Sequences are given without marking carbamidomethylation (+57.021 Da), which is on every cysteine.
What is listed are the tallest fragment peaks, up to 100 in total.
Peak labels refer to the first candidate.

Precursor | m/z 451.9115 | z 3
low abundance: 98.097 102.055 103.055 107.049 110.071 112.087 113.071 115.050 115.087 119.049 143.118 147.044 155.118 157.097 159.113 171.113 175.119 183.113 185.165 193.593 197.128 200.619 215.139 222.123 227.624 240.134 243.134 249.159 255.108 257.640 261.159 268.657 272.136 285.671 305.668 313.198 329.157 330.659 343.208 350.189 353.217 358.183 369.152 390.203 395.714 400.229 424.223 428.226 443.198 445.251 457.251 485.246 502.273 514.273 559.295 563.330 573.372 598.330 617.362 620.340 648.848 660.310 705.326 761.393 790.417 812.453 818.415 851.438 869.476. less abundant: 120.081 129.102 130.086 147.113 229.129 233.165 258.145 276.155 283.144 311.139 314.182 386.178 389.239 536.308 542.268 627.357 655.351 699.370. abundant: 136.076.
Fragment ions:
147.113,y1
276.155,y2
389.239,y3
536.308,y4
268.657,y4^2+
699.370,y5
350.189,y5^2+
812.453,y6
869.476,y7
620.340,y10^2+
648.848,y11^2+
115.050,b2
386.178,b4
193.593,b4^2+
485.246,b5
542.268,b6
655.351,b7
818.415,b8
129.102,y1-H2O
130.086,y1-NH3
258.145,y2-H2O
369.152,b4-NH3
358.183,a4
457.251,a5
514.273,a6
627.357,a7
790.417,a8
143.118,internal GI-CO
157.097,internal VG
171.113,internal GI
215.139,internal LE-CO
233.165,internal FL-CO
243.134,internal LE
261.159,internal FL
272.136,internal DR
283.144,internal YF-CO
311.139,internal YF
313.198,internal RVG
329.157,internal GDR
390.203,internal FLE
424.223,internal IYF
428.226,internal GDRV
102.055,imm(E)
112.087,imm(R-NH3)
120.081,imm(F)
136.076,imm(Y)
Likeliest peptide: GGDRVGIYFLEK [confident, 99%]
Calculated mass: 1352.7089 Da; Error: +2.8 ppm; Cleavages seen: 10 of 11; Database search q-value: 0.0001; Source protein: 2-dehydro-3-deoxygluconokinase (kdgK_1, C7G721); Position in protein: 83-94; Protein's organism: Roseburia intestinalis; Residues whose order the peaks leave open: D3-R4

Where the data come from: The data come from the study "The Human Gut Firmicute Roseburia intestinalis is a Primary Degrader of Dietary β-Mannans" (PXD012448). The sample analysed here came from Roseburia intestinalis L1-82. Enzyme: trypsin. Instrument = Q Exactive; fragmentation = HCD.